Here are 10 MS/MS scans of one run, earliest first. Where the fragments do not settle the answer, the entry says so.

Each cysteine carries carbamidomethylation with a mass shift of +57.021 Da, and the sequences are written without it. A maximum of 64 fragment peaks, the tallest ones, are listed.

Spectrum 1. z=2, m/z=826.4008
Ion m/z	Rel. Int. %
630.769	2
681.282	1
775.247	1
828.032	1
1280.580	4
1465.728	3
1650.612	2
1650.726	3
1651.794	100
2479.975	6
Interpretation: GEHEEVKDQEVPAGK (prob. 60%)
Ions assigned: 681.282 is b6, 1280.580 is b11, 1465.728 is y13, 1651.794 is p

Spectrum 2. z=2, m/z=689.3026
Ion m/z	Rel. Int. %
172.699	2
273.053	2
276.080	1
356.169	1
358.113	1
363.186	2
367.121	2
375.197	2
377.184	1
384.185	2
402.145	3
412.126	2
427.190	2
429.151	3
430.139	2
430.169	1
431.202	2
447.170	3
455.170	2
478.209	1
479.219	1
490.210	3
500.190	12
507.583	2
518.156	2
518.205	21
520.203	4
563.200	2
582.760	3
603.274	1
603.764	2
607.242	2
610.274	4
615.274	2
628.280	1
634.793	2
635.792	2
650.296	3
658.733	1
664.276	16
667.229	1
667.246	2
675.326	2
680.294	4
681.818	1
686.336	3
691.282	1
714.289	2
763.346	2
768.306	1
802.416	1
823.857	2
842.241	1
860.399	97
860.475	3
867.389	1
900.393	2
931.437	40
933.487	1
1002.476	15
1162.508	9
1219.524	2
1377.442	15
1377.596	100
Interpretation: TGGCAAPVGEDESK (prob. 99%)
Mods: only the fixed ones; Calculated monoisotopic mass: 1376.5878 Da; Intensity explained: 78%; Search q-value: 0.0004
Ions assigned: 358.113 is b4-18, 363.186 is y3, 429.151 is b5-18, 447.170 is b5, 478.209 is y4, 490.210 is a6, 500.190 is b6-18, 518.205 is b6, 610.274 is y12(2+), 664.276 is y6, 680.294 is p-18(2+), 763.346 is y7, 860.399 is y8, 900.393 is b10, 931.437 is y9, 1002.476 is y10, 1162.508 is y11, 1219.524 is y12, 1377.596 is p

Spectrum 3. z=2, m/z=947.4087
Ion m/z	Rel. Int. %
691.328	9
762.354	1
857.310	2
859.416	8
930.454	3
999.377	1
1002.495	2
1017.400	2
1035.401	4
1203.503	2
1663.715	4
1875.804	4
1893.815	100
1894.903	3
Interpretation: ETGPSCSSSAAPAPGDTSSK (prob. 90%)
Mods: only the fixed ones; Calculated monoisotopic mass: 1892.8058 Da; Intensity explained: 92%; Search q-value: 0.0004
Ions assigned: 691.328 is y7, 762.354 is y8, 859.416 is y9, 930.454 is y10, 1017.400 is b11-18, 1035.401 is b11, 1203.503 is b13, 1663.715 is y18, 1893.815 is p

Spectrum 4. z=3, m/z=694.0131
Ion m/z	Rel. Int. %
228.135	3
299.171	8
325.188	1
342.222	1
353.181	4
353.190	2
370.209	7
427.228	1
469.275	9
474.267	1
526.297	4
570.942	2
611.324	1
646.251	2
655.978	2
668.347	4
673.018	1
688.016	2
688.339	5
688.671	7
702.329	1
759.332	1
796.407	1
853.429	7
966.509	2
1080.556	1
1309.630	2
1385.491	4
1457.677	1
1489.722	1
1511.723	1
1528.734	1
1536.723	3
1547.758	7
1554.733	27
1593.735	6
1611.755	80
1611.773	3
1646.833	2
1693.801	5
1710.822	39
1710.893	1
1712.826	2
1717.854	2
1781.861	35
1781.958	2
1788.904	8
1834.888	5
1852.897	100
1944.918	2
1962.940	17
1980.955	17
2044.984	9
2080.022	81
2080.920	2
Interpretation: VQAAVGPM[Oxidation]TENLGQGHGQAAK (prob. 99%)
Mods: oxidation on M8; Calculated monoisotopic mass: 2079.0167 Da; Intensity explained: 92%; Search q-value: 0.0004
Ions assigned: 228.135 is b2, 299.171 is b3, 325.188 is internal-AVGP, 353.181 is b4-17, 370.209 is b4, 469.275 is b5, 474.267 is y5, 526.297 is b6, 611.324 is y6, 668.347 is y7, 688.016 is p-18(3+), 688.339 is p-17(3+), 688.671 is p-17(3+) iso1, 796.407 is y8, 853.429 is y9, 966.509 is y10, 1080.556 is y11, 1457.677 is y14, 1536.723 is y15-18, 1547.758 is y16-64, 1554.733 is y15, 1593.735 is y16-18, 1611.755 is y16, 1646.833 is y17-64, 1693.801 is y17-17, 1710.822 is y17, 1717.854 is y18-64, 1781.861 is y18, 1788.904 is y19-64, 1834.888 is y19-18, 1852.897 is y19, 1962.940 is y20-18, 1980.955 is y20, 2080.022 is p

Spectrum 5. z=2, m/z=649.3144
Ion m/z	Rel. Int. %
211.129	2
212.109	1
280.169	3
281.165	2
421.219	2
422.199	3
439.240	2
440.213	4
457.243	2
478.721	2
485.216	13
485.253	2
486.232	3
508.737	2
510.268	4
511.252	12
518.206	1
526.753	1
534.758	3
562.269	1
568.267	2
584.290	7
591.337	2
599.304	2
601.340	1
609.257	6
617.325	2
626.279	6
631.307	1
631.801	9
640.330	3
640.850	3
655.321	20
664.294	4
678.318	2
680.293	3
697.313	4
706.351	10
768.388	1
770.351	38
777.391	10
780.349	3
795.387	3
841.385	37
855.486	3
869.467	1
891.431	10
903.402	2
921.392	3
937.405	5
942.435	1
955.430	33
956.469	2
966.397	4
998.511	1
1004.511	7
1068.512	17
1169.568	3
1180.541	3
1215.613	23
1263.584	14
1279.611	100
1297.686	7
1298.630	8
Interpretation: QTLNADAVM[Oxidation]YR (prob. 99%)
Mods: oxidation on M9; Calculated monoisotopic mass: 1296.6132 Da; Intensity explained: 51%; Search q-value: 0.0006
Ions assigned: 421.219 is y3-64, 440.213 is b4-17, 457.243 is b4, 485.216 is y3, 510.268 is b5-18, 511.252 is b5-17, 534.758 is y9(2+), 584.290 is y4, 626.279 is b6-17, 655.321 is y5, 697.313 is b7-17, 706.351 is y6-64, 770.351 is y6, 777.391 is y7-64, 795.387 is b8-18, 841.385 is y7, 891.431 is y8-64, 937.405 is y8-18, 942.435 is b9-18, 955.430 is y8, 1004.511 is y9-64, 1068.512 is y9, 1169.568 is y10

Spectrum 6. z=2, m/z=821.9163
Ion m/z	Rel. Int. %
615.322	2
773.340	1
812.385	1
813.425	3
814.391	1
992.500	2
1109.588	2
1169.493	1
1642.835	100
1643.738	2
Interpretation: LEVTTHDITVSQDGK (prob. 60%)
Ions assigned: 615.322 is y6-18, 992.500 is b9-18, 1109.588 is b10, 1642.835 is p

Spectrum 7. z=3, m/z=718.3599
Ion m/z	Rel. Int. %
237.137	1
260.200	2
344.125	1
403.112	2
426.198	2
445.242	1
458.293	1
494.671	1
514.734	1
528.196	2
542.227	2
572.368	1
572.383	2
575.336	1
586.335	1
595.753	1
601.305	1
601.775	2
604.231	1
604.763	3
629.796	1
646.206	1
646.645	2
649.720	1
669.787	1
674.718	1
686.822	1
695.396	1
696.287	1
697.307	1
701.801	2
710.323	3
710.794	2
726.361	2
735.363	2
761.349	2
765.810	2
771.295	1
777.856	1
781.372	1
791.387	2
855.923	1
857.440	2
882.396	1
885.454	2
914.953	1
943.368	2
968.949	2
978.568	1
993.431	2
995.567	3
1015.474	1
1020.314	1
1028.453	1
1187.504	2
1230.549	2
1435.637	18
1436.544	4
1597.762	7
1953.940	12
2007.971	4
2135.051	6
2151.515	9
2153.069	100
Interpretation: AKQDIEGGNDMAVDHQALLK (prob. 90%)
Mods: none; Calculated monoisotopic mass: 2152.0583 Da; Intensity explained: 55%; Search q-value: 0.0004
Ions assigned: 260.200 is y2, 426.198 is b4-17, 514.734 is b10(2+), 572.383 is y5, 726.361 is y14-17(2+), 781.372 is b8-18, 855.923 is y16(2+), 882.396 is b17-17(2+), 968.949 is y18-17(2+), 1028.453 is b10, 1230.549 is b12, 1597.762 is y15, 1953.940 is y18, 2153.069 is p

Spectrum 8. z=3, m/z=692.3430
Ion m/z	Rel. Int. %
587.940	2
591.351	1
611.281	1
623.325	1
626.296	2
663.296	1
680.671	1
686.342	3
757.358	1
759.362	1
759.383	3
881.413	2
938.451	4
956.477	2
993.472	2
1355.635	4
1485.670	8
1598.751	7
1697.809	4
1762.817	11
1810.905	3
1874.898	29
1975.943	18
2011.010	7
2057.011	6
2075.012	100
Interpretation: VTLYLEHEETTHLM[Oxidation]SQK (prob. 90%)
Mods: oxidation on M14; Calculated monoisotopic mass: 2074.0041 Da; Intensity explained: 80%; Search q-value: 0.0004
Ions assigned: 587.940 is y14(3+), 686.342 is p-18(3+), 759.383 is y6, 881.413 is y14(2+), 1485.670 is y12, 1598.751 is y13, 1697.809 is y14-64, 1810.905 is y15-64, 1874.898 is y15, 1975.943 is y16, 2075.012 is p

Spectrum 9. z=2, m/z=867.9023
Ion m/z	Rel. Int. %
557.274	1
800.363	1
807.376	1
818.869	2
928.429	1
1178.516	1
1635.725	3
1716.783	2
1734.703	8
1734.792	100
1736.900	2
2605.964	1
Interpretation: VPSCLSYQGNQYYR (prob. 90%)
Mods: only the fixed ones; Calculated monoisotopic mass: 1733.7832 Da; Intensity explained: 88%; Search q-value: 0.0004
Ions assigned: 557.274 is b5, 800.363 is y6, 807.376 is b7, 928.429 is y7, 1178.516 is y9, 1635.725 is y13, 1734.792 is p

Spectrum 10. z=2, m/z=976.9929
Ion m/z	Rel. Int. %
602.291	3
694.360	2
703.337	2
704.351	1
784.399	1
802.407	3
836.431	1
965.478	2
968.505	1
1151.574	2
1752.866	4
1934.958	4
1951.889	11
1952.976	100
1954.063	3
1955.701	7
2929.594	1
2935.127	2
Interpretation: VTHTYTVSVEAAPYWTK (prob. 90%)
Mods: none; Calculated monoisotopic mass: 1951.9680 Da; Intensity explained: 79%; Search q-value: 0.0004
Ions assigned: 602.291 is b5, 694.360 is y5, 703.337 is b6, 784.399 is b7-18, 802.407 is b7, 836.431 is y7, 965.478 is y8, 1151.574 is y10, 1752.866 is y15, 1952.976 is p

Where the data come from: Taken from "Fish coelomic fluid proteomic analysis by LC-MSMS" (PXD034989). The study characterises the proteome of rainbow trout coelomic fluid and looks for proteins that explain why salmonid eggs stay viable after ovulation. Coelomic fluid from three salmonid species was compared with ovarian fluid from non-salmonid fishes. Rainbow trout coelomic fluid was also fractionated by gel filtration and anion exchange, and the fractions that preserved egg viability were analysed. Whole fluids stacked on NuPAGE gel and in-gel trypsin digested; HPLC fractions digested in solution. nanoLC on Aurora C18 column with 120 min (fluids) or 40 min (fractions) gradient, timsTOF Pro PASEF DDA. Proteins were cut into peptides with trypsin. What were the spectra measured on? timsTOF Pro.